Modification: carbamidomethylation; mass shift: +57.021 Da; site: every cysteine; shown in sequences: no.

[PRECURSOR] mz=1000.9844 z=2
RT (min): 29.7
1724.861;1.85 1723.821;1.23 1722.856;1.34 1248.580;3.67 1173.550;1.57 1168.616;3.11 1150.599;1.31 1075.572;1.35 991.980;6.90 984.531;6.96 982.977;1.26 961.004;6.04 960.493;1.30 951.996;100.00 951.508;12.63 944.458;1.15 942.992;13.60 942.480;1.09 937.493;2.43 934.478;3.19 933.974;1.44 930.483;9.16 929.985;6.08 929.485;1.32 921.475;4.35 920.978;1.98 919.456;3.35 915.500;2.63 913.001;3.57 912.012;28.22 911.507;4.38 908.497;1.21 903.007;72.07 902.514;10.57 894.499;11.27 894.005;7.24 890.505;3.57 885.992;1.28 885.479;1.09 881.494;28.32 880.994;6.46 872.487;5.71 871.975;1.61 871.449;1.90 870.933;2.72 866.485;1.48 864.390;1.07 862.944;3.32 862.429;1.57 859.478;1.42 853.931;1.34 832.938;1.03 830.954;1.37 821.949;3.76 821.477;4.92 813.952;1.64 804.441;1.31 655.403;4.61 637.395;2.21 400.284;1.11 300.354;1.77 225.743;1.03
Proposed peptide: THTTALAGR[Label:13C(6)]S[Phospho]PS[Phospho]PASGR[Label:13C(6)]R[Label:13C(6)] [60%]; or THTTALAGR[Label:13C(6)]S[Phospho]PSPAS[Phospho]GR[Label:13C(6)]R[Label:13C(6)] [15%]; or T[Phospho]HTTALAGR[Label:13C(6)]SPS[Phospho]PASGR[Label:13C(6)]R[Label:13C(6)] [5%]; or THT[Phospho]TALAGR[Label:13C(6)]SPS[Phospho]PASGR[Label:13C(6)]R[Label:13C(6)] [5%]
Protein's organism: Homo sapiens
Neutral mass: 1999.954 Da
Fragment assignments for the leading candidate: 400.284 = y3; 655.403 = y6; 919.456 = y8; 1248.580 = y10; 915.500 = b9; 637.395 = y6-H2O; 821.477 = y8-H3PO4; 1150.599 = y10-H3PO4; 832.938 = y16-H3PO4^2; 984.531 = b10-H3PO4; 1722.856 = b17-H3PO4; 951.996 = p-H3PO4^2; 991.980 = p-H2O^2

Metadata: The biological material was derived from Homo sapiens. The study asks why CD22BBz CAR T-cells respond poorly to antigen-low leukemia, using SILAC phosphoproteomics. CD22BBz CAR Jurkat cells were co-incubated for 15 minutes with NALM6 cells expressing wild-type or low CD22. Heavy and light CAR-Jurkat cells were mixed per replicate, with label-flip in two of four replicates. Conditions of this sample: strain: Jurkat (CD22BBz CAR clone) co-incubated with NALM6; material: cells; time: 15 min co-incubation; extract: phosphopeptides (TiO2 and Fe-NTA enrichment); fraction: high pH fraction 11. Protein cleavage by trypsin. The fragmentation method was HCD, and the measurements were made on Q Exactive HF-X.